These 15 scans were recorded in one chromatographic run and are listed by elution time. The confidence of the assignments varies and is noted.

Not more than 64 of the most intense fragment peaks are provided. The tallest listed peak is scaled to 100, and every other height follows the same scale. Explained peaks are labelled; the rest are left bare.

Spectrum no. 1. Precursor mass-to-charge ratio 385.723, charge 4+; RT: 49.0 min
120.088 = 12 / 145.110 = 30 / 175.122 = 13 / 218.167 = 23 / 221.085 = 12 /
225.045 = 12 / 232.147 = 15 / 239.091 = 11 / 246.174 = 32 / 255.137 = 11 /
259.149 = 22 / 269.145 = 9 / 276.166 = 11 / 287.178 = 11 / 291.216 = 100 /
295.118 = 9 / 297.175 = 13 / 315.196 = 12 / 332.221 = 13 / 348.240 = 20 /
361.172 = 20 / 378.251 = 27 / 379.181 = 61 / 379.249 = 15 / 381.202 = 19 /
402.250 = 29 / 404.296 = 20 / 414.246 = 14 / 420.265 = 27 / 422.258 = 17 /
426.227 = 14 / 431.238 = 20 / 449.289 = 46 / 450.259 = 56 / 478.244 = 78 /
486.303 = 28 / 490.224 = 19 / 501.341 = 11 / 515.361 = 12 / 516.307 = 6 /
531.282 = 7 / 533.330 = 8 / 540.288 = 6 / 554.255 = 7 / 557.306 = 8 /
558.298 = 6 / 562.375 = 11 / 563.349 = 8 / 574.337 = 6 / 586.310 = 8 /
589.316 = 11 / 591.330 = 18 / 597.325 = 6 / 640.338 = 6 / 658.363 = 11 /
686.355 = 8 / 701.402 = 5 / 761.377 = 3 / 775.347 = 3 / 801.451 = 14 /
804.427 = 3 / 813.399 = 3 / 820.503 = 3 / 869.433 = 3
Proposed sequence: no confident match

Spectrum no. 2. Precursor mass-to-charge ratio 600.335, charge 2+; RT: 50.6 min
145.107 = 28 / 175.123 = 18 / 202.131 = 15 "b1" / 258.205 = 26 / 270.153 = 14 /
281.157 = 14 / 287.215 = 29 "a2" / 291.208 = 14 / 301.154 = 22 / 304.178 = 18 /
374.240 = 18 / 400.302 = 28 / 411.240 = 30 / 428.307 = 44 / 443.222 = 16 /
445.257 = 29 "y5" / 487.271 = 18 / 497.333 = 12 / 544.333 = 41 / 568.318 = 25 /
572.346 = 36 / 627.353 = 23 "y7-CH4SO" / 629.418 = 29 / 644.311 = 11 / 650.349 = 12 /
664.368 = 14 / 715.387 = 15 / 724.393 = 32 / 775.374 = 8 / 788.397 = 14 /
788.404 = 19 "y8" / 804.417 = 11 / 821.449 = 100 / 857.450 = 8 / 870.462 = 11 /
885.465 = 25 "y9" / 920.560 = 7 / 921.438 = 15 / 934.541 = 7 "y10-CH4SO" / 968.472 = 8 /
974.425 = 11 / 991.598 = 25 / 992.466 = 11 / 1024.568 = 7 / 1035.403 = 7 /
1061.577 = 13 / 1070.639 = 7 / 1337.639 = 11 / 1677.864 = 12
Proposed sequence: (+144.10)-GIPPM(+15.99)VAGAAR (confidence 70%)

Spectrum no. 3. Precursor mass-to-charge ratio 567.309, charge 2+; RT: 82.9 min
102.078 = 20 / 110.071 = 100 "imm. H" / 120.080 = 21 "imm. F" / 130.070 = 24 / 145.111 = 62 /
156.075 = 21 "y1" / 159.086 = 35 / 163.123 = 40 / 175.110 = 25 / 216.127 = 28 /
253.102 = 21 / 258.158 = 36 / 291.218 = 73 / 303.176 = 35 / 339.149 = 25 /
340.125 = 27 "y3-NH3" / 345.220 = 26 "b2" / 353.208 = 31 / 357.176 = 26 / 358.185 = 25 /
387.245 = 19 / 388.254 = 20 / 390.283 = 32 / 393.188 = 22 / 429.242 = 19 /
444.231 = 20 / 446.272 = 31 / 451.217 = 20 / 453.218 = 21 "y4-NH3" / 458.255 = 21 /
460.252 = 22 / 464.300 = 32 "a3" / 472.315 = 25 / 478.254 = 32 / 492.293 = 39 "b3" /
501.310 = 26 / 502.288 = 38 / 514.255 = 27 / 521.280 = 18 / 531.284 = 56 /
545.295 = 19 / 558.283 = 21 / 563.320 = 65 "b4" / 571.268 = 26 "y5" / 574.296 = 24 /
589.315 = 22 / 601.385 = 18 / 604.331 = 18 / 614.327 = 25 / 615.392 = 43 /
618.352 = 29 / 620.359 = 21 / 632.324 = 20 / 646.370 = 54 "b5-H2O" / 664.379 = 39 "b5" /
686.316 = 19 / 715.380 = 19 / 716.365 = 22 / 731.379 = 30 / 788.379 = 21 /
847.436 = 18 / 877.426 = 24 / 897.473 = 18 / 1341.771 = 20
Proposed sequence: (+144.10)-ISFATLSNH (confidence 50%)

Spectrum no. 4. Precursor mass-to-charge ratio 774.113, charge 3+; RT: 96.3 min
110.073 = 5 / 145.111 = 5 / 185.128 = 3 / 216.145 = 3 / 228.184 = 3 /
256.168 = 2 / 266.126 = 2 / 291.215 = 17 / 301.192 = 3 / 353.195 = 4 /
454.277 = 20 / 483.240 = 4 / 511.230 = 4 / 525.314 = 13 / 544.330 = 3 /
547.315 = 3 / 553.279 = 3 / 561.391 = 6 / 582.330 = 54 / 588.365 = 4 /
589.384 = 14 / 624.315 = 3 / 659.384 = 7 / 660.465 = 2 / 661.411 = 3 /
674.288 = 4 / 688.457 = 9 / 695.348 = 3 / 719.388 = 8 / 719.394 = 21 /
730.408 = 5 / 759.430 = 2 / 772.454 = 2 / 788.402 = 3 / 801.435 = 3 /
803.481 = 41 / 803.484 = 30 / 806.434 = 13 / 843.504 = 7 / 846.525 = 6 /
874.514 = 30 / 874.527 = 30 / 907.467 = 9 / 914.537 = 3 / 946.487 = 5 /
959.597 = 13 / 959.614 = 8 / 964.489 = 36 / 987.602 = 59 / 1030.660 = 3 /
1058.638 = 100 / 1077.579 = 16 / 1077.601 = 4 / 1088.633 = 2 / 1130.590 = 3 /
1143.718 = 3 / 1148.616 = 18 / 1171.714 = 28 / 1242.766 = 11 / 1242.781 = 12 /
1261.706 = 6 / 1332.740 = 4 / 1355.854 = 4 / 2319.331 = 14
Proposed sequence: unknown

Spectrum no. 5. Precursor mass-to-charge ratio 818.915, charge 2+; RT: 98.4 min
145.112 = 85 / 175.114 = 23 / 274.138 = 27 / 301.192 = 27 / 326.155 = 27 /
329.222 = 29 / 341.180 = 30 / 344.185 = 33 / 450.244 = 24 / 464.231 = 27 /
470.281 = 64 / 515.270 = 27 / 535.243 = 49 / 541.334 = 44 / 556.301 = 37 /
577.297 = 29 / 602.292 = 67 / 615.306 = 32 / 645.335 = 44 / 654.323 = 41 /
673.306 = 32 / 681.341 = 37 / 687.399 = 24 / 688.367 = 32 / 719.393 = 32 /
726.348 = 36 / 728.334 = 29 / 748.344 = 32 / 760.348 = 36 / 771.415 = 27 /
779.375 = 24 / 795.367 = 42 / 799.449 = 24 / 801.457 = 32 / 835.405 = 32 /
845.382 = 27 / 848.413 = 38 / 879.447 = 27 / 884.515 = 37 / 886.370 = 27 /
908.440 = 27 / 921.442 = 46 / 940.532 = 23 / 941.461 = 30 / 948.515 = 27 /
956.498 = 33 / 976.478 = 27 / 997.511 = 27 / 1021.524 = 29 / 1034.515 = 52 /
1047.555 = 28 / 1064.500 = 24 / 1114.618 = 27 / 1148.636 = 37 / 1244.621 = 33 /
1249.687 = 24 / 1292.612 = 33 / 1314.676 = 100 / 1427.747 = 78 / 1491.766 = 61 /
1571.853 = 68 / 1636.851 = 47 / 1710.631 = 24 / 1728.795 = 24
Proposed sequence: unassigned

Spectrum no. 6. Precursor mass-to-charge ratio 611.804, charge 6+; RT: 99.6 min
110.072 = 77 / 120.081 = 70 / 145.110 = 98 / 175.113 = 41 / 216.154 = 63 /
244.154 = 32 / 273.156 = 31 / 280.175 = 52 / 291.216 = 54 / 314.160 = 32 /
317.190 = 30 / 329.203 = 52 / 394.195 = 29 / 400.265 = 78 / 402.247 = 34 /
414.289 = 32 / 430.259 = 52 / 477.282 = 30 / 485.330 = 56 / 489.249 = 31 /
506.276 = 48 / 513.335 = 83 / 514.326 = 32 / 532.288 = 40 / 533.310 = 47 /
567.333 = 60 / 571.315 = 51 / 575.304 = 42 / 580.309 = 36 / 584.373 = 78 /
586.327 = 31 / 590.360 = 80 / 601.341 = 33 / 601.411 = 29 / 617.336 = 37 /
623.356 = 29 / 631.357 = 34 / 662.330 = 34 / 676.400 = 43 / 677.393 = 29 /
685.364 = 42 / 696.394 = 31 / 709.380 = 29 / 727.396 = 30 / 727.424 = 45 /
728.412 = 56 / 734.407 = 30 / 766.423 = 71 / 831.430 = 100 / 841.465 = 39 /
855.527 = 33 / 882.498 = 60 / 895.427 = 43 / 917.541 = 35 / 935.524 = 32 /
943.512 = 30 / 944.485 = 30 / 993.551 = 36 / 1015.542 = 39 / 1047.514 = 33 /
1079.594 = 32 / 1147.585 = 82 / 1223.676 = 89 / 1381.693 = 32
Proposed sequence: unidentified

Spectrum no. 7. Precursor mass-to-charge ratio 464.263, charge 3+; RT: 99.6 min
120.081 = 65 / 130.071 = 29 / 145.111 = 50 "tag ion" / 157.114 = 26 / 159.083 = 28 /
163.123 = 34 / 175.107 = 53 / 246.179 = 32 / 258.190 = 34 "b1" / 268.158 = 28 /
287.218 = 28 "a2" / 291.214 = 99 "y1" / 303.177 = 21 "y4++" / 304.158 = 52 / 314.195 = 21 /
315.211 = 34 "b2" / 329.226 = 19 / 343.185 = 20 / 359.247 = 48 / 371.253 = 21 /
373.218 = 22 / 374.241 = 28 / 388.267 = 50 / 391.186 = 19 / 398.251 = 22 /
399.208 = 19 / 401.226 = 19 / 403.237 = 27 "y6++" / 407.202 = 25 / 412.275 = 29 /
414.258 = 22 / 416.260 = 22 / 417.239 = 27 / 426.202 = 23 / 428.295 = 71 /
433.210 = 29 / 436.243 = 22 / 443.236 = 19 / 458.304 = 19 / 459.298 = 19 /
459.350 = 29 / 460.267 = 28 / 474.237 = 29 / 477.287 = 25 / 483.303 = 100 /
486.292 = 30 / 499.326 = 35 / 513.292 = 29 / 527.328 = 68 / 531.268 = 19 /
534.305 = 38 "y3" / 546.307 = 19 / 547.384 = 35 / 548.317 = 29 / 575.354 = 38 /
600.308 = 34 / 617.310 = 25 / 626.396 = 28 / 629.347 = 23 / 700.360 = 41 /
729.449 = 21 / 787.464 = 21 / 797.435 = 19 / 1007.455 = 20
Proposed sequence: (+144.10)-LGDRVTAQDK(+144.10) (confidence 40%)

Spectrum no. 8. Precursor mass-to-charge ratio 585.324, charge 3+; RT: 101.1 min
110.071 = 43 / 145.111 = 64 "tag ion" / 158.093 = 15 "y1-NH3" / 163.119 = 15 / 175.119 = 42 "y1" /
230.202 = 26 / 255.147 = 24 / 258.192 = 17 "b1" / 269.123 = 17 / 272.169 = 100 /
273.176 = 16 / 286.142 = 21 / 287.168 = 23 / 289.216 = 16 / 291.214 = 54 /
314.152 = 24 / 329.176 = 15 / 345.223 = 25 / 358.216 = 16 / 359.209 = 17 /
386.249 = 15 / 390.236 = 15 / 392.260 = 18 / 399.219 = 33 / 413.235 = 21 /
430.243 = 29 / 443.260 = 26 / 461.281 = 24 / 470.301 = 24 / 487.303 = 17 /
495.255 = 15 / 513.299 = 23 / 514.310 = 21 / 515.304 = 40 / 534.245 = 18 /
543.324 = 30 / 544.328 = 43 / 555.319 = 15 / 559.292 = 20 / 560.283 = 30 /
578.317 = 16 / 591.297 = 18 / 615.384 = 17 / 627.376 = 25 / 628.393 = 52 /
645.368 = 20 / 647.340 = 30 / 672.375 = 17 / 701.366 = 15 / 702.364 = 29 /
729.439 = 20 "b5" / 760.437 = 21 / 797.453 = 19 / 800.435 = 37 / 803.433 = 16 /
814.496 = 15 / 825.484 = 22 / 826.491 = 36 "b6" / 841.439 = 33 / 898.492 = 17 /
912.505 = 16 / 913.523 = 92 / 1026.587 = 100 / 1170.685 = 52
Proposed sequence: (+144.10)-LRESVPPSSPPVSTR picked at isotope +1 (confidence 15%) / (+144.10)-DLAVWLLTM(+15.99)LM(+15.99)K(+144.10) (confidence 15%)
Another sequence also explains some of the peaks.

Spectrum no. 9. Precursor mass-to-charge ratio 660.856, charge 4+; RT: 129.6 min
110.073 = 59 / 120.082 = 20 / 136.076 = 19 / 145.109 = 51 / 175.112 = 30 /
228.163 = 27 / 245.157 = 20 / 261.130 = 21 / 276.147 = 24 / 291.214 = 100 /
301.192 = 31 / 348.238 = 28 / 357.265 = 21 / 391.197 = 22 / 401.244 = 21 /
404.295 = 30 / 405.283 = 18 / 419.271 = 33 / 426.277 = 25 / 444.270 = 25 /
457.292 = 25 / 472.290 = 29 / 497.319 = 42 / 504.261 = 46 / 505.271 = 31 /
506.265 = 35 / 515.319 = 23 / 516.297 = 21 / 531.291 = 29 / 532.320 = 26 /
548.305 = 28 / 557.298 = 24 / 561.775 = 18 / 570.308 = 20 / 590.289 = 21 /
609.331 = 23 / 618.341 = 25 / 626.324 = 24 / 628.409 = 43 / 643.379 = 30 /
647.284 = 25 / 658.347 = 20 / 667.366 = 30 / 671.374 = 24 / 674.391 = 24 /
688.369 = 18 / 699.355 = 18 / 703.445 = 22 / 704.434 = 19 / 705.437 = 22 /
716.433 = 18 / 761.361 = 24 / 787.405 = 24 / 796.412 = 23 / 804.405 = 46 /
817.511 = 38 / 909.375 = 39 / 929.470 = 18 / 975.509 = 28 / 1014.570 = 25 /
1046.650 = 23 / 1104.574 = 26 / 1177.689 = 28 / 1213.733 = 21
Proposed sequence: no reliable match

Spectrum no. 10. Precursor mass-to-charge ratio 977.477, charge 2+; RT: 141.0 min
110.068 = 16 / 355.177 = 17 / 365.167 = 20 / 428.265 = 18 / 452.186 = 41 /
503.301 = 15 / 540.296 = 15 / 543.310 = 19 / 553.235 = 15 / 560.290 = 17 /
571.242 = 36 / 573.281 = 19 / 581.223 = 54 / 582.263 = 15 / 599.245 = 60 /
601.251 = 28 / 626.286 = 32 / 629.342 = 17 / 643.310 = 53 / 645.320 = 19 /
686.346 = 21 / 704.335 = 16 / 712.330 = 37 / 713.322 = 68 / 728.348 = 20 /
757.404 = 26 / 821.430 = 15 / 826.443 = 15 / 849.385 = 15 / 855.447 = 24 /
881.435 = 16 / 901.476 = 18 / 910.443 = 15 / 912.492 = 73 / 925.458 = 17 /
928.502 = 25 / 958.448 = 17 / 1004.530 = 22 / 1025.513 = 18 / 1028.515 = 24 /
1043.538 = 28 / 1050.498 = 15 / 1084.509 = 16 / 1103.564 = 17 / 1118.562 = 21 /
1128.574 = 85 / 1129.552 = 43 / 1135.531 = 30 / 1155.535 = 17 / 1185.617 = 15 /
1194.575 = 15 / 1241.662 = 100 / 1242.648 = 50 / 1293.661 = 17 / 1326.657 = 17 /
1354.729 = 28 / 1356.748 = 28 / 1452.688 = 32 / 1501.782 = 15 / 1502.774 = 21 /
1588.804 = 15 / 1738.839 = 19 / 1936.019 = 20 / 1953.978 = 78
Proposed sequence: no peptide assigned

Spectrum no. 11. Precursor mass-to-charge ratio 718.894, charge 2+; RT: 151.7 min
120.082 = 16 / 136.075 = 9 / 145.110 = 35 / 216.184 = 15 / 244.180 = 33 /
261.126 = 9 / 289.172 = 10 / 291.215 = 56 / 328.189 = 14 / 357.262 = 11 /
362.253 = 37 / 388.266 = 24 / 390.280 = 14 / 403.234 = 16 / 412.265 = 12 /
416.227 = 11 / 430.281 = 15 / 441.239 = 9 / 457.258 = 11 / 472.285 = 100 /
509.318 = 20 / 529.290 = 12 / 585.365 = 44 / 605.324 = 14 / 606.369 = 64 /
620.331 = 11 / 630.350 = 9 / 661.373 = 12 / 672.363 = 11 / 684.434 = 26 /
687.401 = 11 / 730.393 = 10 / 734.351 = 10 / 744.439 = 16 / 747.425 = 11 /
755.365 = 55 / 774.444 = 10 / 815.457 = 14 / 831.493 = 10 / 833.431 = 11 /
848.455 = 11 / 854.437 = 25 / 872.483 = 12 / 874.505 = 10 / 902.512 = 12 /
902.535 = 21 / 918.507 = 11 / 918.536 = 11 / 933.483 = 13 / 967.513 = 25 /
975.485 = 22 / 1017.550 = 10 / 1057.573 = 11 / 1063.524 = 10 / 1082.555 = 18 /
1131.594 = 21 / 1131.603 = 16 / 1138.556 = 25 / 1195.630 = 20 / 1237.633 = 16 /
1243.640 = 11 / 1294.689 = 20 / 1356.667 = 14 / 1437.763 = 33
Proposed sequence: no reliable match

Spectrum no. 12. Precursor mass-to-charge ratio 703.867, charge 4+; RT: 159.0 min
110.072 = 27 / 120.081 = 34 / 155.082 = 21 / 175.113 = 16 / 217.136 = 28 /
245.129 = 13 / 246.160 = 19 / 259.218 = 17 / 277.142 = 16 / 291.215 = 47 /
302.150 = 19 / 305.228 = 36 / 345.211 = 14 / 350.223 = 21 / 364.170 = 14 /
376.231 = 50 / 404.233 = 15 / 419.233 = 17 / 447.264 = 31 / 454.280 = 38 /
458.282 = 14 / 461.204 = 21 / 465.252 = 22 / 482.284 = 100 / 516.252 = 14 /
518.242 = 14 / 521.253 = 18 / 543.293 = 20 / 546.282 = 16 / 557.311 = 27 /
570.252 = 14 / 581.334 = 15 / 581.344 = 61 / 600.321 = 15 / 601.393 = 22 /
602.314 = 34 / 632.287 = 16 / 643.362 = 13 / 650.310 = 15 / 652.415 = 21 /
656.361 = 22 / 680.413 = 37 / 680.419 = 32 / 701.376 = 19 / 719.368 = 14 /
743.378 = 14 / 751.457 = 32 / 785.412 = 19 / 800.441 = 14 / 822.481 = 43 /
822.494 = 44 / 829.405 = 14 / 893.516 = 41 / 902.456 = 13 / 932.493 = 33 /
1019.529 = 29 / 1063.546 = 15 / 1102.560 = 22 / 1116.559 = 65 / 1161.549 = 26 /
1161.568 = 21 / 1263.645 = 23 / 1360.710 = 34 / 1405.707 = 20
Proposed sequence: no peptide assigned

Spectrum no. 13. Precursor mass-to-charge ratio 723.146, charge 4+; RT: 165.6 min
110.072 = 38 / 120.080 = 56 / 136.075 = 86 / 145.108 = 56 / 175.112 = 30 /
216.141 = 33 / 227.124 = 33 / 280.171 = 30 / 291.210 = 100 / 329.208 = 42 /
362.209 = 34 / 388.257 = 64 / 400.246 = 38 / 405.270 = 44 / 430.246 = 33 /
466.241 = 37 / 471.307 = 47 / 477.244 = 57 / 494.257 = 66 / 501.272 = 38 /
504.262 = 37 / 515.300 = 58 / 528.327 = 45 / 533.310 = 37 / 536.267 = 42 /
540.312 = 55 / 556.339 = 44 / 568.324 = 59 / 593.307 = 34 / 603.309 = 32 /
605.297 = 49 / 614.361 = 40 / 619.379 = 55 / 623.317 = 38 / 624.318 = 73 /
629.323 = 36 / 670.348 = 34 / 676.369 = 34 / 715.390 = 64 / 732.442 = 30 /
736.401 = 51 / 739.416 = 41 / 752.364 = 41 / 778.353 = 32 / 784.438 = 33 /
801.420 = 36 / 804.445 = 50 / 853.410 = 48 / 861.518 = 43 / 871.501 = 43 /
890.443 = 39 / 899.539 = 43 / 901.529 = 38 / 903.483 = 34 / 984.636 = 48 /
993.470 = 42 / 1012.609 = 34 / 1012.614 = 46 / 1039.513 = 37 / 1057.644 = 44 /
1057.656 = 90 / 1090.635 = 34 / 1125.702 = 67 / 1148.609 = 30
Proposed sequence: unknown

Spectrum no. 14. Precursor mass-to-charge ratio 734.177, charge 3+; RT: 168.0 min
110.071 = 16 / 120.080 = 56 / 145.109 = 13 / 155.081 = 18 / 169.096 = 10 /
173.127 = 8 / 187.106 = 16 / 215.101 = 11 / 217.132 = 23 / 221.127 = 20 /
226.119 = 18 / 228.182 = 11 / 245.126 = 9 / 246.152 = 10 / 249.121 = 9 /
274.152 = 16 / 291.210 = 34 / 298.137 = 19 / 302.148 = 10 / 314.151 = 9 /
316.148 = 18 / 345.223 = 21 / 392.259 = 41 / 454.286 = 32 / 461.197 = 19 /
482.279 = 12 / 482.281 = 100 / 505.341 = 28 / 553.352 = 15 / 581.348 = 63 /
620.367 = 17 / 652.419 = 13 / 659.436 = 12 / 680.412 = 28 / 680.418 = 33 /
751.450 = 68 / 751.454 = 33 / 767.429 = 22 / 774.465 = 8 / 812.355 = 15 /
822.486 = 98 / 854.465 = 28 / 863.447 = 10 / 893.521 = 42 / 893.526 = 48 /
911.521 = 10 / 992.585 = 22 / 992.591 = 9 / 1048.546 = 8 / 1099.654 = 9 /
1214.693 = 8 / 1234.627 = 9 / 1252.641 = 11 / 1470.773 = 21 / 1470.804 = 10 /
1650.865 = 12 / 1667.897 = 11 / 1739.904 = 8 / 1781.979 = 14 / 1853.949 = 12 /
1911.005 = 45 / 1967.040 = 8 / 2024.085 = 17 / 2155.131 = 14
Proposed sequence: no confident match

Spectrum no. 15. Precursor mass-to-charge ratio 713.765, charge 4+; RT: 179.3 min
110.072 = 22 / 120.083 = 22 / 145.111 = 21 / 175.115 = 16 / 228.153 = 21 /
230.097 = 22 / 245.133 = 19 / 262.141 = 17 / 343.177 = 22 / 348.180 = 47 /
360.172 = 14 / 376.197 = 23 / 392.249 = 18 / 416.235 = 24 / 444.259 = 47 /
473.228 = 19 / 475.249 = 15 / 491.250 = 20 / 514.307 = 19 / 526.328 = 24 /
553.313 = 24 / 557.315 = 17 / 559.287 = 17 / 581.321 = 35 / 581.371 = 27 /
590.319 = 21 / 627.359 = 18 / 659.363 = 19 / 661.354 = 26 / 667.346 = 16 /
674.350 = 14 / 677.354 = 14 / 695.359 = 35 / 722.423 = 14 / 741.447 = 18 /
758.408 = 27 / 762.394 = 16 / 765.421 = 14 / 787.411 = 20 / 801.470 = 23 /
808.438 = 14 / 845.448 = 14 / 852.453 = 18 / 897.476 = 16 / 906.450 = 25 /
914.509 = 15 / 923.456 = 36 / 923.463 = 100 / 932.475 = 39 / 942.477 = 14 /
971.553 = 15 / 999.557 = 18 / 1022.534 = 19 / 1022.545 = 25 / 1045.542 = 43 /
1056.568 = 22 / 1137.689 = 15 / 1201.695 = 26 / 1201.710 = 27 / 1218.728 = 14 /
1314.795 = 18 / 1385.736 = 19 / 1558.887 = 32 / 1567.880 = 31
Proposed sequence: unassigned

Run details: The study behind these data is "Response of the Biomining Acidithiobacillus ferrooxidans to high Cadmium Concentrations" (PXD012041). The sample was prepared from Acidithiobacillus ferrooxidans ATCC 53993. The study asks how the biomining acidophile Acidithiobacillus ferrooxidans ATCC 53993 copes with high cadmium concentrations. Cells grown without cadmium, cells adapted to 100 mM CdSO4 and cells given a 60 min shock in 75 mM CdSO4 were compared by iTRAQ 4-plex quantitative proteomics. The three labelled samples were pooled into one mix, which was injected three times as technical replicates. Conditions of this sample: strain: ATCC 53993; material: cells; itraq mix: control (114), adapted to 100 mM CdSO4 (115), 60 min shock in 75 mM CdSO4 (116). The proteins had been digested by trypsin. Data acquired on TripleTOF 5600.